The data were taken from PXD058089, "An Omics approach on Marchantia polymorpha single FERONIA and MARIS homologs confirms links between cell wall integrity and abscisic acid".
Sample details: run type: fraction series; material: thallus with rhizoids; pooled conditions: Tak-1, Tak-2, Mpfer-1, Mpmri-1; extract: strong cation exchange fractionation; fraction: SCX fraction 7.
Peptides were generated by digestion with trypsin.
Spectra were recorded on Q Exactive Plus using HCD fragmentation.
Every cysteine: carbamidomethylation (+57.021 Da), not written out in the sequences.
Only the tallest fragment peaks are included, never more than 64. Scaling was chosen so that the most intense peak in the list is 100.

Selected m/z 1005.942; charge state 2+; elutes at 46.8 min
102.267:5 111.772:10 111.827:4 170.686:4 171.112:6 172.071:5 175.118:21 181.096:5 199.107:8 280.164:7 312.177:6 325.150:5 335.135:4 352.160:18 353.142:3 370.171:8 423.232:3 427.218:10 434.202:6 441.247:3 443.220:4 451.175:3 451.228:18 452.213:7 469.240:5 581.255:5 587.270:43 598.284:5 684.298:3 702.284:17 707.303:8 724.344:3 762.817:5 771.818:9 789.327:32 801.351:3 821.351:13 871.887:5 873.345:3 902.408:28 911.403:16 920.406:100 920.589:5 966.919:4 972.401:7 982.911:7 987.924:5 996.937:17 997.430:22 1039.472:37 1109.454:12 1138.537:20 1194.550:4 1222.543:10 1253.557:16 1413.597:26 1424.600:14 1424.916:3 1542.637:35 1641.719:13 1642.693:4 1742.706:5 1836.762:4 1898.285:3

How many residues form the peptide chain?
Number of residues: 18.

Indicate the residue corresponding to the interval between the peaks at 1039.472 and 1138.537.
The gap amounts to 99.065; the matching residue is valine (V) at residue mass 99.068.

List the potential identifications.
  GNPTVECDVHLSDGSMHR (confidence 99%)

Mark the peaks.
{"171.11": "int(PT-CO)", "172.07": "b2", "175.12": "y1", "181.10": "int(PT-H2O)", "199.11": "int(PT)", "312.18": "y2", "352.16": "b4-H2O", "353.14": "b4-NH3", "370.17": "b4", "427.22": "int(PTVE)", "441.25": "a5", "443.22": "y3", "451.23": "b5-H2O", "452.21": "b5-NH3", "469.24": "b5", "581.26": "b6-NH3", "587.27": "y5", "598.28": "b6", "684.30": "y6-H2O", "707.30": "y12^2", "762.82": "y13-H2O^2", "771.82": "y13^2", "789.33": "y7", "821.35": "y14^2", "871.89": "y15^2", "873.35": "b8", "902.41": "y8", "911.40": "y16-H2O^2", "920.41": "y16^2", "972.40": "b9", "996.94": "precursor-H2O^2", "997.43": "precursor-NH3^2", "1039.47": "y9", "1109.45": "b10", "1138.54": "y10", "1194.55": "a11", "1222.54": "b11", "1253.56": "y11", "1413.60": "y12", "1424.60": "b13", "1542.64": "y13", "1641.72": "y14", "1836.76": "b17"}

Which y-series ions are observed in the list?
y1, y2, y3, y5, y7, y8, y9, y10, y11, y12, y13, y14, y15 and y16.